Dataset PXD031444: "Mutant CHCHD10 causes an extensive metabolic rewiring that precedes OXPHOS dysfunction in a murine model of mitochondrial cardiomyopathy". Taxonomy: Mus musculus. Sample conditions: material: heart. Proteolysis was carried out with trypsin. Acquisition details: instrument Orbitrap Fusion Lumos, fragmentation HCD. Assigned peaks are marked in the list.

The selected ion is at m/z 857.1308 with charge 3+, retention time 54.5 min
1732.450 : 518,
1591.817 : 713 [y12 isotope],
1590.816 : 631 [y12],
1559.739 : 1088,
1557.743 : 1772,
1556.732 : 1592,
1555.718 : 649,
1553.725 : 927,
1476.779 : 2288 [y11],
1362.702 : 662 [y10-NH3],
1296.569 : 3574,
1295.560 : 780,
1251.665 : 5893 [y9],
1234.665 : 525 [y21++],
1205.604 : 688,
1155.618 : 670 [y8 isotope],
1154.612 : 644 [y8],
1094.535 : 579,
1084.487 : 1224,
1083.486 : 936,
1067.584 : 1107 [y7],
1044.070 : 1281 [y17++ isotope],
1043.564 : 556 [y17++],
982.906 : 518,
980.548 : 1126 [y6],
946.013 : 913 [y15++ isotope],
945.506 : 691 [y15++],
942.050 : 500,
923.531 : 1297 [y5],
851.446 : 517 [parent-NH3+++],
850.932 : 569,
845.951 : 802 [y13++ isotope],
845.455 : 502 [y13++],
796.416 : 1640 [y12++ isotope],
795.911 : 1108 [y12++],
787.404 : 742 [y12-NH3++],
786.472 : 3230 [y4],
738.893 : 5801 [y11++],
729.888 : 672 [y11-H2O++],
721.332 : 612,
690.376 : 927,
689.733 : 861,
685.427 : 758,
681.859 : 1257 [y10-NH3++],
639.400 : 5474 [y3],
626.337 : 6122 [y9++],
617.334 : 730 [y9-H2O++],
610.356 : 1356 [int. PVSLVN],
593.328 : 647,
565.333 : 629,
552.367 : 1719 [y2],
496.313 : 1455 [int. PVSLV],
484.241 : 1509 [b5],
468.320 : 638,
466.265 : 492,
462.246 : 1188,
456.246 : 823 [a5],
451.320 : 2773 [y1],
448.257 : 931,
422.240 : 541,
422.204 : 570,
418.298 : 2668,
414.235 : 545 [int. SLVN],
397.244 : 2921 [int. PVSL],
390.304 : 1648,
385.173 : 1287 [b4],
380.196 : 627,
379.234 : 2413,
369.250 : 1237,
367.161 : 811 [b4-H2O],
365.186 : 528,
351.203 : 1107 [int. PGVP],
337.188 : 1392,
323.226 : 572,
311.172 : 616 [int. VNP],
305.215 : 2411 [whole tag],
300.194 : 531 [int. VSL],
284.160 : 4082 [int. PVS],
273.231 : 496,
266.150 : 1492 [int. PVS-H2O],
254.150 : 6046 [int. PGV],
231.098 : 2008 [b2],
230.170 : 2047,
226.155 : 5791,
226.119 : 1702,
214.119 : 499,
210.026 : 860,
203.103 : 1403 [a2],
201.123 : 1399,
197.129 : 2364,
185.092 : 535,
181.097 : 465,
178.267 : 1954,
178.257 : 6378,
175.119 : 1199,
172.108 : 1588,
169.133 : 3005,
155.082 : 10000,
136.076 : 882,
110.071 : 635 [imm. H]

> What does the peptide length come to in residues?
Its length is 22 residues.

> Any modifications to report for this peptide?
Yes. Modification(s): a TMTpro tag on K22.

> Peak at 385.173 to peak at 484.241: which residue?
For a gap of 99.068, the match is valine (V), with residue mass 99.068.

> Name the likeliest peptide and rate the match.
TEPGVPVSLVNPQPSSGHFSTK[TMTpro] (high, 90%)

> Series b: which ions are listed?
b2, b4 and b5.

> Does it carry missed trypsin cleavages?
None present.

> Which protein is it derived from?
Leucine--tRNA ligase, cytoplasmic (Lars1, Q8BMJ2), residues 1065 to 1086.